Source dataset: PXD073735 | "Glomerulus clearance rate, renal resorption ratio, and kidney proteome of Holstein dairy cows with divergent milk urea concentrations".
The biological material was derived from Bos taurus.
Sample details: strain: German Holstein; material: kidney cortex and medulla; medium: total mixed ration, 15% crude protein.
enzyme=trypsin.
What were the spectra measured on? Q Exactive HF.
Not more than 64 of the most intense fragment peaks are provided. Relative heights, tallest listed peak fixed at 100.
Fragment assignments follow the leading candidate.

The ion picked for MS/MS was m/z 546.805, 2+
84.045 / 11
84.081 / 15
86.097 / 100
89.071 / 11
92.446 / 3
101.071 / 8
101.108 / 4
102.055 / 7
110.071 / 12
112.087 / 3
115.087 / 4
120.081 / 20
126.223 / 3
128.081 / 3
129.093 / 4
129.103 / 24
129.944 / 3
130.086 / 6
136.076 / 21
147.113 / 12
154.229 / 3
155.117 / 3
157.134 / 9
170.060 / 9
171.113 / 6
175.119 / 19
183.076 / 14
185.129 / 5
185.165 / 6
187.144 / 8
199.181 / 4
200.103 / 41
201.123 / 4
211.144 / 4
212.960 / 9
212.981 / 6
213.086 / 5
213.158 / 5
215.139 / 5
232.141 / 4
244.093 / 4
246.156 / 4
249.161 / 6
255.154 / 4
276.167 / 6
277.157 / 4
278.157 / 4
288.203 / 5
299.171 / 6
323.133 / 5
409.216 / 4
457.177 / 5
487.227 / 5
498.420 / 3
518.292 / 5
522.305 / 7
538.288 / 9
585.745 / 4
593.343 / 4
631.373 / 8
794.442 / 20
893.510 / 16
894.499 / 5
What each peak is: 175.119 is y1, 276.167 is y2, 518.292 is y4, 631.373 is y5, 794.442 is y6, 893.510 is y7, 200.103 is b2, 299.171 is b3, 183.076 is b2-NH3, 538.288 is p-NH3(2+), 249.161 is int(YL-CO), 277.157 is int(YL), 84.045 is imm(E-H2O), 86.097 is imm(L/I), 101.071 is imm(Q), 102.055 is imm(E), 112.087 is imm(R-NH3), 136.076 is imm(Y)
Matches:
1. AQVYLLETR 0.99
Modifications: none; Theoretical neutral mass: 1091.5975 Da; Matched intensity: 52%; Cleavages seen: 6 of 8; Organism: Bos taurus; Order taken from the database: A1-Q2, L6-E7